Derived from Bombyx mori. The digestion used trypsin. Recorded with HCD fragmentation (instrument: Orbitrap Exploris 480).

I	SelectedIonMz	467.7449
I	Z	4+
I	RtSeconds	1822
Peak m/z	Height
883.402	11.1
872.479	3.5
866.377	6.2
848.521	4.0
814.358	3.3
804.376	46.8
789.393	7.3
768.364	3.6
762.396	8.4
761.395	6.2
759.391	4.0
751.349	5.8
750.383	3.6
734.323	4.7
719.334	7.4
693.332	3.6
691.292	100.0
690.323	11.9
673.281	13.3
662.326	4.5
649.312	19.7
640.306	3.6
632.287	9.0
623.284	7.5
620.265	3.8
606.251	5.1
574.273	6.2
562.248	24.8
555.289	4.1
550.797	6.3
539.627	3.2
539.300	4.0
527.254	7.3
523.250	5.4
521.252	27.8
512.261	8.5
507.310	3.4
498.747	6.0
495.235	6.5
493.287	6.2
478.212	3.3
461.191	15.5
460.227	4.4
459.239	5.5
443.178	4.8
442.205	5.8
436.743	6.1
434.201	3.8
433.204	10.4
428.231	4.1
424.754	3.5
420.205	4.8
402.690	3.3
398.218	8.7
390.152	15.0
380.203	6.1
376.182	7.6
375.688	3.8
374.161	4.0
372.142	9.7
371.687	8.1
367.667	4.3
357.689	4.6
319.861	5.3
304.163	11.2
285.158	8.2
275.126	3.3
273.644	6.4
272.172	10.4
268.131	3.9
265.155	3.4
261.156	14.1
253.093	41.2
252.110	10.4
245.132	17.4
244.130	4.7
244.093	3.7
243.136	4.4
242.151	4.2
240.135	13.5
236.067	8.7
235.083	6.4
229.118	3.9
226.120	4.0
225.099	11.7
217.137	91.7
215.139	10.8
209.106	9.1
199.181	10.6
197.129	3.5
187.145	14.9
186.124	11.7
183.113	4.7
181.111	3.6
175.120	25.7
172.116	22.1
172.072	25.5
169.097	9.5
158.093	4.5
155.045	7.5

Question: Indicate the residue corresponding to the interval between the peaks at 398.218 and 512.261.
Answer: Observed difference: 114.043. Matching residue: asparagine (N). Residue mass: 114.043.

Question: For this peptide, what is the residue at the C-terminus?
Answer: Lysine (K).

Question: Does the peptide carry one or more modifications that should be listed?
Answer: Yes, the following: carbamidomethylation on K6.

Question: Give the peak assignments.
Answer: 261.16 -> y2+ | 398.22 -> y3+ | 512.26 -> y4+ | 640.31 -> y5+ | 768.36 -> y6+ | 883.40 -> y7+ | 442.21 -> y7++ | 498.75 -> y8++ | 555.29 -> y9++ | 539.30 -> y13+++ | 253.09 -> b2+ | 390.15 -> b3+ | 461.19 -> b4+ | 574.27 -> b5+ | 759.39 -> b6+ | 380.20 -> b6++ | 872.48 -> b7+ | 436.74 -> b7++ | 493.29 -> b8++ | 550.80 -> b9++ | 244.13 -> y2-NH3+ | 495.24 -> y4-NH3+ | 623.28 -> y5-NH3+ | 751.35 -> y6-NH3+ | 376.18 -> y6-NH3++ | 866.38 -> y7-NH3+ | 433.20 -> y7-H2O++ | 235.08 -> b2-H2O+ | 372.14 -> b3-H2O+ | 443.18 -> b4-H2O+ | 371.69 -> b6-NH3++ | 428.23 -> b7-NH3++ | 225.10 -> a2+

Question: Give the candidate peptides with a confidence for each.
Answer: DHHALK(cam)LIDQQNHNK, 90%

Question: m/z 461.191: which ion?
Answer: At m/z 461.191: b4+, corresponding to the first 4 residues (DHHA), charge 1+.

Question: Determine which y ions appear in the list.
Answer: y2, y3, y4, y5, y6, y7, y8, y9 and y13.

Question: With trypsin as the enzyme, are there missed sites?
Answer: None were missed.

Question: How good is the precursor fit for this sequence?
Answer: Calculated m/z 467.7435 implies an error of +3.0 ppm.